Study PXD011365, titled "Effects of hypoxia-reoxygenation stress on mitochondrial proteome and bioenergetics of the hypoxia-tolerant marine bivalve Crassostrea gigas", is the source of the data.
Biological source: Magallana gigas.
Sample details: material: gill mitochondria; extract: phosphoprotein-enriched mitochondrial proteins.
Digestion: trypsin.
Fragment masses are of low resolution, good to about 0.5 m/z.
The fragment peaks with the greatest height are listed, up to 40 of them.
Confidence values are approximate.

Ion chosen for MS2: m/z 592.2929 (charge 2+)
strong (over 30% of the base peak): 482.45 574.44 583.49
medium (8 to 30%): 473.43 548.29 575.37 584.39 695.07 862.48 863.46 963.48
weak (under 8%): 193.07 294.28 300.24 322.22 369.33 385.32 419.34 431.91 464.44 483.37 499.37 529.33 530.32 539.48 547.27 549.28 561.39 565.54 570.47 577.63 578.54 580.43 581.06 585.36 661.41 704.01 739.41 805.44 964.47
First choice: GYTGGSLYTHK, very high
PTMs: none; Theoretical neutral mass: 1182.5669 Da; Precursor mass error: +3.6 ppm; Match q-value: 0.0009
Ions assigned:
m/z 385.32: y3
m/z 548.29: y4
m/z 661.41: y5
m/z 805.44: y7
m/z 862.48: y8
m/z 431.91: y8(2+)
m/z 963.48: y9
m/z 482.45: y9(2+)
m/z 322.22: b3
m/z 530.32: y4-H2O
m/z 473.43: y9-H2O(2+)
m/z 193.07: a2
m/z 294.28: a3
m/z 583.49: prec-H2O(2+)
m/z 863.46: y8 isotope
m/z 964.47: y9 isotope